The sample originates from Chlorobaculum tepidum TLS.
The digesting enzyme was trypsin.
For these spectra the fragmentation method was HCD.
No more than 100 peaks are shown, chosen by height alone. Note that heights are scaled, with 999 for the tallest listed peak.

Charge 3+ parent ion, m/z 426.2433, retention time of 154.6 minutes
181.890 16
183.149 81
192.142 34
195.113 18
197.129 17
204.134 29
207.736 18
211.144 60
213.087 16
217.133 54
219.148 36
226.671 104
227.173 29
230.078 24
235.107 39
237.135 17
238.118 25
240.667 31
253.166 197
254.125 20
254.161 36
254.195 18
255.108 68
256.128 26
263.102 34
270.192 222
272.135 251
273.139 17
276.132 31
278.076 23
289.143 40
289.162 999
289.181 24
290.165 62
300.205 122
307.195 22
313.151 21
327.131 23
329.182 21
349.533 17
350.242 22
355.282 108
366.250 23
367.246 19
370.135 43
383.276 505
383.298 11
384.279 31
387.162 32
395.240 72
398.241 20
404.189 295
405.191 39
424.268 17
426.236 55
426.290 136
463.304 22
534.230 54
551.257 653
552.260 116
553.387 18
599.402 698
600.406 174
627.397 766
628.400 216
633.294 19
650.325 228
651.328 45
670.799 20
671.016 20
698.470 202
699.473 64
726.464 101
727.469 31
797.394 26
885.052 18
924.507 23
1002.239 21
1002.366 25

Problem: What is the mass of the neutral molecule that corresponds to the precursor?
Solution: Multiplying (m/z − 1.00728) by 3 gives a neutral mass of 1275.708 Da.

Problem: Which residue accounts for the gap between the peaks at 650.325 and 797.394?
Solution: Gap: 147.069 | Match: phenylalanine (F) | Residue mass: 147.068

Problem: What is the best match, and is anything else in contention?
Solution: LRLPFVFDNR
ID confidence: confident

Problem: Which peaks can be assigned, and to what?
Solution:
* 183.15 = LP-CO internal
* 192.14 = b3^2
* 211.14 = LP internal
* 230.08 = DN internal
* 235.11 = FD-CO internal
* 240.67 = b4^2
* 253.17 = b2-NH3
* 263.10 = FD internal
* 270.19 = b2
* 272.14 = y2-NH3
* 273.14 = y2-NH3 13C
* 276.13 = y4^2
* 289.16 = y2
* 290.17 = y2 13C
* 355.28 = a3
* 366.25 = b3-NH3
* 367.25 = RLP internal
* 383.28 = b3
* 384.28 = b3 13C
* 387.16 = y3-NH3
* 404.19 = y3
* 405.19 = y3 13C
* 463.30 = b4-NH3
* 534.23 = y4-NH3
* 551.26 = y4
* 552.26 = y4 13C
* 599.40 = a5
* 600.41 = a5 13C
* 627.40 = b5
* 628.40 = b5 13C
* 633.29 = y5-NH3
* 650.33 = y5
* 651.33 = y5 13C
* 698.47 = a6
* 699.47 = a6 13C
* 726.46 = b6
* 727.47 = b6 13C
* 797.39 = y6

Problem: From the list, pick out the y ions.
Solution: y2, y3, y4, y5 and y6.

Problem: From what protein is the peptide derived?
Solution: arsenite-transporting ATPase (CT0116, Q8KG52), residues 334 to 343.

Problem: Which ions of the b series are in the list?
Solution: b2, b3, b4, b5 and b6.

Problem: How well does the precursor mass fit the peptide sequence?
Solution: Expected m/z 426.2435; deviation -0.6 ppm.